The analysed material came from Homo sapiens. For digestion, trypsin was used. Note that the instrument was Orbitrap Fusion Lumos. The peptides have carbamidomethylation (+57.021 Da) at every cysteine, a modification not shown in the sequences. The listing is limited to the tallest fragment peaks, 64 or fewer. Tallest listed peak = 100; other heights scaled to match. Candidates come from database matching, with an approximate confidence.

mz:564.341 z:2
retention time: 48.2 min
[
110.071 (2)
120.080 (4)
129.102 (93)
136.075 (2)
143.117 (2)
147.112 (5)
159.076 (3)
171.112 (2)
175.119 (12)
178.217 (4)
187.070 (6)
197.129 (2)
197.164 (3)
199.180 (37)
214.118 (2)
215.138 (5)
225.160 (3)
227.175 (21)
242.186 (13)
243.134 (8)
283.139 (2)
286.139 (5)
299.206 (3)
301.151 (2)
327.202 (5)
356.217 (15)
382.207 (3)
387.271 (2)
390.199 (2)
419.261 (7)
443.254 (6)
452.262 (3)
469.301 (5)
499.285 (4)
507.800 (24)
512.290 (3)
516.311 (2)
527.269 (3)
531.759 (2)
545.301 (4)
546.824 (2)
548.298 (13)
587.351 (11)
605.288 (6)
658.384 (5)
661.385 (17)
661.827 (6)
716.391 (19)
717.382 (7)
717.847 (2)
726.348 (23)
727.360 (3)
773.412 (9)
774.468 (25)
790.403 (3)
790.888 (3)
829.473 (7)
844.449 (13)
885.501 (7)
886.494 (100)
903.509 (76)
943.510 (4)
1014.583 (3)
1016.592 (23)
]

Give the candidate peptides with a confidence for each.
- LKGLEAEVLR [99%]

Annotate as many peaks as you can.
- y8, 886.494
- y9++, 507.800
- y6, 716.391
- b2, 242.186
- y1, 175.119
- y5, 587.351
- y7, 829.473
- y4-NH3, 499.285
- b2-NH3, 225.160
- b3, 299.206
- y9, 1014.583
- y4, 516.311
- y3, 387.271

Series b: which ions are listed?
b2 and b3.

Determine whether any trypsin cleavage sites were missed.
It contains 1, located after K2.